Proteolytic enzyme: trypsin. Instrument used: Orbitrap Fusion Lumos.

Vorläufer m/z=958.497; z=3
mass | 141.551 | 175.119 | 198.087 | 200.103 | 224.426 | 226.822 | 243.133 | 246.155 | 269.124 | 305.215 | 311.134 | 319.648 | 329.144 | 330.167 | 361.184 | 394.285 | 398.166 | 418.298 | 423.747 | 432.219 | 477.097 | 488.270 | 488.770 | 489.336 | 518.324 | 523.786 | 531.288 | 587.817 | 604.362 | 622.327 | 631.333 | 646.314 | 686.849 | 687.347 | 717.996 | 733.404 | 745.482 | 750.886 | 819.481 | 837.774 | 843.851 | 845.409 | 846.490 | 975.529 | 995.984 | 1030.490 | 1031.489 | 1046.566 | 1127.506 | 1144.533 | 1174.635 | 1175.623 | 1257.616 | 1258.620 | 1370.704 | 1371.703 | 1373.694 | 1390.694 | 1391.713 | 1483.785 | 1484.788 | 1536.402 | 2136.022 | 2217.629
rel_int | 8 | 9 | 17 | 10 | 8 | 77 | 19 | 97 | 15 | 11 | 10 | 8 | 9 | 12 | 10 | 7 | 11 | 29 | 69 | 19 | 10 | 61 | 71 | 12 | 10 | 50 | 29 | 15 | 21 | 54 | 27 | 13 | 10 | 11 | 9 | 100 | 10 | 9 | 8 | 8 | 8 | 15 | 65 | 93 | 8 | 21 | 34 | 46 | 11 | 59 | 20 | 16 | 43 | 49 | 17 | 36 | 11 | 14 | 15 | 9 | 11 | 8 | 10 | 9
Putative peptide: [TMTpro]-IADELEAQSEIILNANAQDVADAR
Confidence: 99%
Modified residues: a TMTpro tag on the N-terminus; Molecular formula: C115[13C]7H202N32[15N]2O45; Order taken from the database: S9-E10, A15-N16, A17-Q18
Peak annotations:
175.119	y1
200.103	internal AQ
243.133	internal EL
246.155	y2
305.215	tag ion
311.134	internal EAQ-H2O
329.144	internal EAQ
330.167	internal SEI
361.184	y3
418.298	b1
432.219	y4
489.336	b2
531.288	y5
604.362	b3
646.314	y6
733.404	b4
845.409	y8
846.490	b5
975.529	b6
1030.490	y10
1046.566	b7
1127.506	y11-NH3
1144.533	y11
1174.635	b8
1257.616	y12
1258.620	y12 M+1
1370.704	y13
1390.694	b10
1483.785	y14
1484.788	y14 M+1